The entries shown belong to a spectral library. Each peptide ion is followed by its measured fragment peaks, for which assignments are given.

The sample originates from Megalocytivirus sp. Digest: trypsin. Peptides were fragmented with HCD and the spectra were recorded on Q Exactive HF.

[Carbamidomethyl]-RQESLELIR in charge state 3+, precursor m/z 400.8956
120.081[220]
127.087[62]
129.103[483]
130.087[134]
136.076[497]
142.122[75]
143.118[130]
147.113[238]
148.076[242]
156.113[110]
158.093[171] = y1-NH3
167.093[165]
173.128[134]
175.119[1000] = y1
185.164[70]
187.144[87]
193.097[860]
197.127[63]
199.181[145] = LI-CO internal
200.140[109]
204.134[74]
207.113[92]
209.519[65]
214.129[78] = b1
215.139[176] = LE-CO internal
219.149[73]
227.175[69] = LI internal
230.113[123]
243.135[163] = LE internal
247.144[165]
253.112[74]
256.632[79]
262.118[99]
270.630[77] = b4-H2O++
271.176[186] = y2-NH3
288.202[384] = y2
292.165[313]
308.172[85]
310.176[107]
314.193[88] = a2
342.190[283] = b2
367.198[192]
375.234[107]
384.261[100] = y3-NH3
418.995[370]
443.237[181] = a3
471.231[544] = b3
480.281[379]
512.322[245] = y4-H2O
513.314[87]
530.269[130] = a4
530.337[806] = y4
540.253[449] = b4-H2O
541.249[134]
558.263[723] = b4
575.348[72]
579.350[133]
643.353[165] = a5
643.411[89] = y5
646.341[73]
653.334[62] = b5-H2O
671.348[206] = b5
772.395[78] = a6
800.392[81] = b6
Conf.: 85%